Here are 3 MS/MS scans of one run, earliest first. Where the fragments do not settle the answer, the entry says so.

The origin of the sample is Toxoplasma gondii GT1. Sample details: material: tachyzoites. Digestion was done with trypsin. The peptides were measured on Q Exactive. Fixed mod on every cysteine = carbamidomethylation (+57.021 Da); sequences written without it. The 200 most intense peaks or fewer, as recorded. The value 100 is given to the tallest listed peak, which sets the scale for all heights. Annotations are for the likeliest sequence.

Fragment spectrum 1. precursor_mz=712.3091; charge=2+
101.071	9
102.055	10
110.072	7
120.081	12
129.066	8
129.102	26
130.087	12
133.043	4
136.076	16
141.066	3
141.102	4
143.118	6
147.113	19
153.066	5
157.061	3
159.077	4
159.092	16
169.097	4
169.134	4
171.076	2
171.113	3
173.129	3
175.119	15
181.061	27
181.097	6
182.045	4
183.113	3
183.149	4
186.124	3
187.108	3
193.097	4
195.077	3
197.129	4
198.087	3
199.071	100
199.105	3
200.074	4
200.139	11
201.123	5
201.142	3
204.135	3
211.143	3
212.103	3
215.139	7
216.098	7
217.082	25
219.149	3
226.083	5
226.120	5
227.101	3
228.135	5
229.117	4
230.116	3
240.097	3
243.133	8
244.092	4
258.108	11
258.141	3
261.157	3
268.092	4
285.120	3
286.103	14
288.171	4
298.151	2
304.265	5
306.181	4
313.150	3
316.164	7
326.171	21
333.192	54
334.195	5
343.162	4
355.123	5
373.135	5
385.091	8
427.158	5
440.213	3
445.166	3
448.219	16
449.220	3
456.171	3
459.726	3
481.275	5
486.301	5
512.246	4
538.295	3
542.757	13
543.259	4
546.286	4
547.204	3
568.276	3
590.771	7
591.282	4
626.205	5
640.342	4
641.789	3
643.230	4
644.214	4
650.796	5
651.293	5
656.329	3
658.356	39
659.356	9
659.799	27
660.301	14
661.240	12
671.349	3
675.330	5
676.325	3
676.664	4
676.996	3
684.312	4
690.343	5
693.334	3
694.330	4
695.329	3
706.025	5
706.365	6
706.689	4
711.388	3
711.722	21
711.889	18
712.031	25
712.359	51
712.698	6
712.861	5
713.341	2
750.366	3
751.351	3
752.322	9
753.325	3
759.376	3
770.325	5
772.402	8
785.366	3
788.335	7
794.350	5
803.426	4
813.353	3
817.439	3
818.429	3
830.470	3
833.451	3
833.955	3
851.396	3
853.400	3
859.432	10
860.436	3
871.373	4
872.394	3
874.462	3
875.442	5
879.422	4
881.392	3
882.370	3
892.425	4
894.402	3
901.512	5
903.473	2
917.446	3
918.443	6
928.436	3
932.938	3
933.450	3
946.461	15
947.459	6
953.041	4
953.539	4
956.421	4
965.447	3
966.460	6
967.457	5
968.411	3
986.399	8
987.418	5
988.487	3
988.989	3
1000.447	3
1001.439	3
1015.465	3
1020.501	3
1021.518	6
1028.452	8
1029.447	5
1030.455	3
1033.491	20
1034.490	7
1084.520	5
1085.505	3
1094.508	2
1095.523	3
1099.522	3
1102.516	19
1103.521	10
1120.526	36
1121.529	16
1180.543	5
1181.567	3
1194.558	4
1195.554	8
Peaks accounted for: 175.119 (y1), 859.432 (y7), 946.461 (y8), 1033.491 (y9), 1120.526 (y10), 217.082 (b2), 928.436 (y8-H2O), 1015.465 (y9-H2O), 1102.516 (y10-H2O), 199.071 (b2-H2O), 286.103 (b3-H2O), 373.135 (b4-H2O), 547.204 (b6-H2O), 343.162 (int. SSPA), 133.043 (immonium C(cam)), 200.074 (b2-H2O isotope), 860.436 (y7 isotope), 947.459 (y8 isotope), 1034.490 (y9 isotope), 1103.521 (y10-H2O isotope), 1121.529 (y10 isotope)
Best hit: TDSSSSPACKNNR
Posterior probability: 75%
Alternatives: something unlisted (25%)

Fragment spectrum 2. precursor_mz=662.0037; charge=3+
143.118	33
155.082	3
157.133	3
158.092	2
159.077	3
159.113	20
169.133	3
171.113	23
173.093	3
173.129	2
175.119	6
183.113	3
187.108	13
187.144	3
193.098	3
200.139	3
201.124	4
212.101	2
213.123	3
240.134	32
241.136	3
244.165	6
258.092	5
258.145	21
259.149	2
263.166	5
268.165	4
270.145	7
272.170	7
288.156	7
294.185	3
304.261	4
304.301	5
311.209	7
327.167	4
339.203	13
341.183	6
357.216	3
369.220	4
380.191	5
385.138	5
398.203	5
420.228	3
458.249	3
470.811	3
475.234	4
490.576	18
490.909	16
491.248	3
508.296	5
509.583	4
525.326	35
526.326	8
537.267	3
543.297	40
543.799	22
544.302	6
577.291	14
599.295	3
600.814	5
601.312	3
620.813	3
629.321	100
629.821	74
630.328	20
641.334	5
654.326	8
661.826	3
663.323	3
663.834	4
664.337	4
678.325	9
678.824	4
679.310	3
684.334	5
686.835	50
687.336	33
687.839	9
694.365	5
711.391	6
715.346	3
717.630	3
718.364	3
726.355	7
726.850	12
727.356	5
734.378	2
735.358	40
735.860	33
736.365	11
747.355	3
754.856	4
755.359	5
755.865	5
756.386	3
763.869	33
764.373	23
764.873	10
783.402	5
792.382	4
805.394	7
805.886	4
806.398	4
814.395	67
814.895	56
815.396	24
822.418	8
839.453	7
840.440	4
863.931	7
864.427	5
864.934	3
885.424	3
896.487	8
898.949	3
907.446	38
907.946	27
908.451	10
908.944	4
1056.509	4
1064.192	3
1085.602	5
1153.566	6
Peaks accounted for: nothing assigned
Best hit: no confident match

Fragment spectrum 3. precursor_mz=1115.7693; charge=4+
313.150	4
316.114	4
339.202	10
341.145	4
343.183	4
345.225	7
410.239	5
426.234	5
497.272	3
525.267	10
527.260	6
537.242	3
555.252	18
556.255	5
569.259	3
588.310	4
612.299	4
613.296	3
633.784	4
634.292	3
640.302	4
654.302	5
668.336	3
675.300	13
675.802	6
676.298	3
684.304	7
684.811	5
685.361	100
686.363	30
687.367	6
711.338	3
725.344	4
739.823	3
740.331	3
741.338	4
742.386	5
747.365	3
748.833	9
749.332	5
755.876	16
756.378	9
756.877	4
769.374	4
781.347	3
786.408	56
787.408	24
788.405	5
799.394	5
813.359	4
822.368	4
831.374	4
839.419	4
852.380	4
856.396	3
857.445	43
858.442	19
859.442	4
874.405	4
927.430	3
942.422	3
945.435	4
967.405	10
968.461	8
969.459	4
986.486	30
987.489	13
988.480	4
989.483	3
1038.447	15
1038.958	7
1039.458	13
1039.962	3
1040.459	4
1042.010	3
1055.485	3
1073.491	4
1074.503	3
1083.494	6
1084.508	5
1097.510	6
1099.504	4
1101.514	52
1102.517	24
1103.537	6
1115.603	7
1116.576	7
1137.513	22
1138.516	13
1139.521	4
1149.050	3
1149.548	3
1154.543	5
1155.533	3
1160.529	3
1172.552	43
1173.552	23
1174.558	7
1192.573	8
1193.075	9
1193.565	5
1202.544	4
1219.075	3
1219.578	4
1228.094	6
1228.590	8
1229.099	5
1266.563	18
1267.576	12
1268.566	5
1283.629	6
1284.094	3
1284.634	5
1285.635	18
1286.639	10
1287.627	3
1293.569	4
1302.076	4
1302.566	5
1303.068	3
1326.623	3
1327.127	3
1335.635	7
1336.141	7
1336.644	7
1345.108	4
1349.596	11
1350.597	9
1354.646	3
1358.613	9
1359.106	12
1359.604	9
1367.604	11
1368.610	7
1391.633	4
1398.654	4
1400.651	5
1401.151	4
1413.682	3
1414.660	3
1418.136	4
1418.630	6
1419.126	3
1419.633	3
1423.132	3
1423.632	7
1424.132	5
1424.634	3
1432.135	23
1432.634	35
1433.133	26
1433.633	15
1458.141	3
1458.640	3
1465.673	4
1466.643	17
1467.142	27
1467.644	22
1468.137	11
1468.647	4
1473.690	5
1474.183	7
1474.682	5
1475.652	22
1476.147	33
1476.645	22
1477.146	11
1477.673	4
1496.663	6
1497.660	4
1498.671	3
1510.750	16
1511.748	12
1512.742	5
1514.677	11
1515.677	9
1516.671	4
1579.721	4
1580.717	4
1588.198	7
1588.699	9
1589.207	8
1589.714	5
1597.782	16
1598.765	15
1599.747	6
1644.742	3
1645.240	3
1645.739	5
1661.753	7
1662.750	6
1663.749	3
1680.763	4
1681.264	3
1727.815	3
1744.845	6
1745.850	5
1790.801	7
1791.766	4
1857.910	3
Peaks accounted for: nothing assigned
Best hit: no confident match